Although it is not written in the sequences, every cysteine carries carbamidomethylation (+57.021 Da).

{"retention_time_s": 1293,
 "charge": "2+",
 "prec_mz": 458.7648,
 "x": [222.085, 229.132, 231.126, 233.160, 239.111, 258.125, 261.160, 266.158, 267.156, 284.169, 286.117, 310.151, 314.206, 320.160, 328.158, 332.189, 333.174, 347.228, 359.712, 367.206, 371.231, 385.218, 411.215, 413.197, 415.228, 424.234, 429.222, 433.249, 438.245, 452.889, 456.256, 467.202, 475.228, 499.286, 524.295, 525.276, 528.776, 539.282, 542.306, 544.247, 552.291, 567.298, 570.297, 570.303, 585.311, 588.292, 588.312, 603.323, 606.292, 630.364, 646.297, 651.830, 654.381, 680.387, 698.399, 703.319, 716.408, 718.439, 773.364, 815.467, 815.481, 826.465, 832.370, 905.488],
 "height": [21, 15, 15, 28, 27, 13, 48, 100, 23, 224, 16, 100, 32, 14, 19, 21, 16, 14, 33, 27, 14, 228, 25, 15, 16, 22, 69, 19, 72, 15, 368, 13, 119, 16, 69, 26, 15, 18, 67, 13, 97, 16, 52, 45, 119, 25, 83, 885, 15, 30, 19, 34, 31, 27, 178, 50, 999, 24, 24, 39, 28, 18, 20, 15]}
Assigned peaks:
TH internal	239.111
IF internal	261.160
y2-18	266.158
y2	284.169
ATH internal	310.151
b3	314.206
FAT internal	320.160
y3-18	367.206
y3	385.218
y4-18	438.245
y4	456.256
y5-18	585.311
y5	603.323
y6-18	698.399
y6	716.408
y7	815.481
Candidate peptides:
- TVIFATHK 0.99
Mods: none | Formula: C43H69N11O11 | Calculated monoisotopic mass: 915.5178 Da | Error: -3.0 ppm | Explained intensity: 70% | Bond coverage: 6 of 7 | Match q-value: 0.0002 | Source protein: Type I protein secretion ATP-binding protein RsaD (rsaD, A0A0H3C5F7) | Location: 518-525 | Protein's organism: Caulobacter vibrioides | Order not fixed by the main ion series: H7-K8

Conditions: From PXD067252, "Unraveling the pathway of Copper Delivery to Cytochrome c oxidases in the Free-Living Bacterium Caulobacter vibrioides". Sample origin: Caulobacter vibrioides NA1000. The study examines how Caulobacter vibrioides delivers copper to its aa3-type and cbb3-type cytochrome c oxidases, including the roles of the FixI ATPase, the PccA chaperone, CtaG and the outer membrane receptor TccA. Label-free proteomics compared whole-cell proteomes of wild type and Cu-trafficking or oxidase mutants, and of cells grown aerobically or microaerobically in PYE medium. enzyme=trypsin. Data were collected on timsTOF Pro.